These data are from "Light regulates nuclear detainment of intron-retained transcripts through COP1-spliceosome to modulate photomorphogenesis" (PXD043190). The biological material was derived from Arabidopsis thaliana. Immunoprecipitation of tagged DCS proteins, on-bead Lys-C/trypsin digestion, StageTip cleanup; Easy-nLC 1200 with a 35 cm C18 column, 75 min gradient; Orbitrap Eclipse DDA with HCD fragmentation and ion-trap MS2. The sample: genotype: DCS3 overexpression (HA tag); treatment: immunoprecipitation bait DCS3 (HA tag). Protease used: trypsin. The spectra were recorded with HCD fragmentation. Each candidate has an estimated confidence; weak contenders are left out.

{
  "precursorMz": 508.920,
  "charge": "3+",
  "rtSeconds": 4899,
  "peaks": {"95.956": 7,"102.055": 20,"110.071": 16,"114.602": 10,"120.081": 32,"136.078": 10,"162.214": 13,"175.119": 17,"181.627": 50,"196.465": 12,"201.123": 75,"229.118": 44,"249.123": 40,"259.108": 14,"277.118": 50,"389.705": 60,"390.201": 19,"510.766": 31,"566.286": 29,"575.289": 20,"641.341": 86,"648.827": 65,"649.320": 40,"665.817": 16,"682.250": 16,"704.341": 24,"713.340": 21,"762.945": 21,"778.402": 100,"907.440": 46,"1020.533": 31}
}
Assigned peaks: y1 175.12, y5 641.34, y6 778.40, y6^2+ 389.71, y7 907.44, y8 1020.53, y8^2+ 510.77, y9^2+ 575.29, y10^2+ 648.83, y11^2+ 713.34, b2 229.12, y9-H2O^2+ 566.29, y11-H2O^2+ 704.34, a2 201.12, int(EF-CO) 249.12, int(EF-H2O) 259.11, int(EF) 277.12, int(FEL) 390.20, immonium E 102.06, immonium H 110.07, immonium F 120.08, immonium Y 136.08
Top hit: VEFELEHGFVYR
Match probability: 99%
Modifications: none; Calculated mass: 1523.7409 Da; Bond coverage: 8 of 11; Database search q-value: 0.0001; Observed mass: 1523.738 Da; Peptide ends: one end was not made by the enzyme; Stretches of unproven order: G8-Y11